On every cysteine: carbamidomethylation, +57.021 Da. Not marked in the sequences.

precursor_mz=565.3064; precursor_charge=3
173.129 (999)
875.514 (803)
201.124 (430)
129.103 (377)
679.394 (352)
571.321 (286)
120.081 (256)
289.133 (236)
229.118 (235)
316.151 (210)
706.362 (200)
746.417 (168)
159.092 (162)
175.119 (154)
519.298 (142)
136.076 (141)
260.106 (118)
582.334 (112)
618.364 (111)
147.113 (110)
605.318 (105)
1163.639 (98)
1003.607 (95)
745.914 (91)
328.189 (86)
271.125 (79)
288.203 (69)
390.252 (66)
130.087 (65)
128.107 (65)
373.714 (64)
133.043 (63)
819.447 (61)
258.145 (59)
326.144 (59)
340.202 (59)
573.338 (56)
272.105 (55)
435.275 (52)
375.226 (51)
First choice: [Delta:H(2)C(2)]-LLHEVQELTTEVEK
ID confidence: 85%
Calculated monoisotopic mass: 1692.8934 Da | Precursor mass error: +2.3 ppm | Backbone bonds with an ion: 9 of 13 | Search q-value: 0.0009 | Observed mass: 1692.897 Da
Peaks accounted for: y1-H2O at 129.103 | y1-NH3 at 130.087 | y1 at 147.113 | y2-H2O at 258.145 | b6++ at 373.714 | y3 at 375.226 | b3 at 390.252 | b4 at 519.298 | y5 at 605.318 | b5 at 618.364 | y6 at 706.362 | b6 at 746.417 | y7 at 819.447

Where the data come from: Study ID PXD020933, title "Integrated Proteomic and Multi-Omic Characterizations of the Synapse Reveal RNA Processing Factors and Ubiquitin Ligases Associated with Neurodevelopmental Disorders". The study's record names Homo sapiens and Mus musculus. Conditions of this sample: strain: hiPSC-derived induced neurons; material: induced neurons; time: 3 weeks; extract: postsynaptic density fraction. Protein cleavage by trypsin. These are HCD spectra acquired on Q Exactive.